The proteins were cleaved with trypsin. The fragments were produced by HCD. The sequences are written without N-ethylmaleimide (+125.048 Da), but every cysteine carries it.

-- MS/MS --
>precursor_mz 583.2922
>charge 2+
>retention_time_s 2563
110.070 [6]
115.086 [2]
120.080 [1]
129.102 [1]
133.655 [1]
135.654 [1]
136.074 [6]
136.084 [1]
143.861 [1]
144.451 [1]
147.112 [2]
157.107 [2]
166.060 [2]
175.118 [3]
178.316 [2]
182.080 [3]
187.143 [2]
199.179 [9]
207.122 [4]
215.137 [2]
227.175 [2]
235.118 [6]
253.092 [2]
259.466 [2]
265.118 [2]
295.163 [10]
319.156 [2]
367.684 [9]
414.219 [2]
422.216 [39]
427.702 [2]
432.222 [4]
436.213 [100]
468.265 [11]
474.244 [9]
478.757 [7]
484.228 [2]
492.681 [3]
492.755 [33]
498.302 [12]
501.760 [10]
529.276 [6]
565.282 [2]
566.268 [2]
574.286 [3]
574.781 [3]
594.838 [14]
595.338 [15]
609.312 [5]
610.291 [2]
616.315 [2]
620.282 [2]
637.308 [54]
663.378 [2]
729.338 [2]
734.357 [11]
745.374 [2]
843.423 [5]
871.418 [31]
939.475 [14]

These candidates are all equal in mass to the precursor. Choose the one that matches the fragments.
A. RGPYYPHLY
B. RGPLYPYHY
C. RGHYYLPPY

A: RGPYYPHLY.

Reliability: confident
Labelled peaks: 182.080: y1, 295.163: y2, 432.222: y3, 529.276: y4, 474.244: b4, 637.308: b5, 319.156: b5++, 734.357: b6, 367.684: b6++, 871.418: b7, 436.213: b7++, 492.755: b8++, 620.282: b5-NH3, 427.702: b7-NH3++, 609.312: a5, 843.423: a7, 574.286: prec-H2O++, 574.781: prec-NH3++, 207.122: internal PH-CO, 235.118: internal PH, 110.070: imm. H, 136.074: imm. Y